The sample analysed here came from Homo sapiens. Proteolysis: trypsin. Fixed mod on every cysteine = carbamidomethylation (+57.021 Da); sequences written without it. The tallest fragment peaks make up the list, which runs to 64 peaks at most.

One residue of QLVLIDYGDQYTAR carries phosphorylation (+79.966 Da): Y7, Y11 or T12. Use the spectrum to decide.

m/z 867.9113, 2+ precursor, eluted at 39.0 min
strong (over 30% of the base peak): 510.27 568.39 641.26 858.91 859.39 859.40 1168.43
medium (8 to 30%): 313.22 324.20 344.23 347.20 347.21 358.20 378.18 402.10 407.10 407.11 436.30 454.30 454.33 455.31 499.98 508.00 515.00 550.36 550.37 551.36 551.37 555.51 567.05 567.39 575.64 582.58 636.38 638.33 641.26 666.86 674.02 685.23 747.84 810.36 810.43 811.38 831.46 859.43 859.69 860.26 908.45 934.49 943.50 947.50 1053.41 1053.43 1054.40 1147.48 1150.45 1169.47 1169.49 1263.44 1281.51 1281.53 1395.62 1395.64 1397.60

Result: site Y7, QLVLIDY(ph)GDQYTAR. When tested against y4 at 510.27, y5 at 638.33 and y7 at 810.36, the placement at Y7 holds and the placement at Y11 does not. Localization to Y7 is in line with y3 at 347.20, y4 at 510.27 and y7 at 810.36; localization to T12 is not.

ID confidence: very strong, 99%
Annotated peaks:
* 858.91 = prec-H2O^2
* 1168.43 = y9
* 859.39 = prec-NH3^2
* 510.27 = y4
* 641.26 = y10^2
* 347.20 = y3
* 324.20 = b3-NH3
* 1281.51 = y10
* 313.22 = a3
* 567.39 = b5
* 550.36 = b5-NH3
* 1053.41 = y8
* 436.30 = b4-H2O
* 810.36 = y7
* 454.30 = b4
* 638.33 = y5